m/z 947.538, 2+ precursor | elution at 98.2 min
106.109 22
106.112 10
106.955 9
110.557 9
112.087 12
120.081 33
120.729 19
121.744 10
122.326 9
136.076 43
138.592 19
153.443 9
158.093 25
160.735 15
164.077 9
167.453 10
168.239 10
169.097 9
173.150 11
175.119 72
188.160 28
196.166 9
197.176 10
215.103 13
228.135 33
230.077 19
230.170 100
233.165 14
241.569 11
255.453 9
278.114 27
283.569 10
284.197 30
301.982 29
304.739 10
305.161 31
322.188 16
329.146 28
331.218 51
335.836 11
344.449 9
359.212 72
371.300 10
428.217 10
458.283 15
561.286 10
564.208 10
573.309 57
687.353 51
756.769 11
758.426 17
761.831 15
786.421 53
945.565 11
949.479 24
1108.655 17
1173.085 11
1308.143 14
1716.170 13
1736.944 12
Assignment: (tmt)-EVDNVYNLGLILFR
Confidence in the match: near certain, 99%
Modified residues: a TMT 6/10/11-plex tag on the N-terminus
Theoretical neutral mass: 1893.0563 Da
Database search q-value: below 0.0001
Precursor neutral mass: 1893.061 Da
Ions assigned:
106.109 22 ?
106.112 10 ?
106.955 9 ?
110.557 9 ?
112.087 12 Imm-R-NH3
120.081 33 Imm-F
120.729 19 ?
121.744 10 ?
122.326 9 ?
136.076 43 Imm-Y
138.592 19 ?
153.443 9 ?
158.093 25 y1-NH3
160.735 15 ?
164.077 9 ?
167.453 10 ?
168.239 10 ?
169.097 9 ?
173.150 11 ?
175.119 72 y1
188.160 28 ?
196.166 9 ?
197.176 10 ?
215.103 13 internal VD
228.135 33 internal NL
230.077 19 internal DN
230.170 100 whole tag
233.165 14 ?
241.569 11 ?
255.453 9 ?
278.114 27 internal YN
283.569 10 ?
284.197 30 internal LGL
301.982 29 ?
304.739 10 ?
305.161 31 y2-NH3
322.188 16 y2
329.146 28 internal VDN
331.218 51 a1
335.836 11 ?
344.449 9 ?
359.212 72 b1
371.300 10 ?
428.217 10 internal VDNV
458.283 15 b2
561.286 10 ?
564.208 10 ?
573.309 57 b3
687.353 51 b4
756.769 11 ?
758.426 17 a5
761.831 15 ?
786.421 53 b5
945.565 11 ?
949.479 24 b6
1108.655 17 y9
1173.085 11 ?
1308.143 14 ?
1716.170 13 ?
1736.944 12 ?

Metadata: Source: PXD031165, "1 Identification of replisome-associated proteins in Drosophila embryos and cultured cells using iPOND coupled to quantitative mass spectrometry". The sample comes from Drosophila melanogaster. Peptides were produced with trypsin as the protease. Method used for fragmentation: HCD.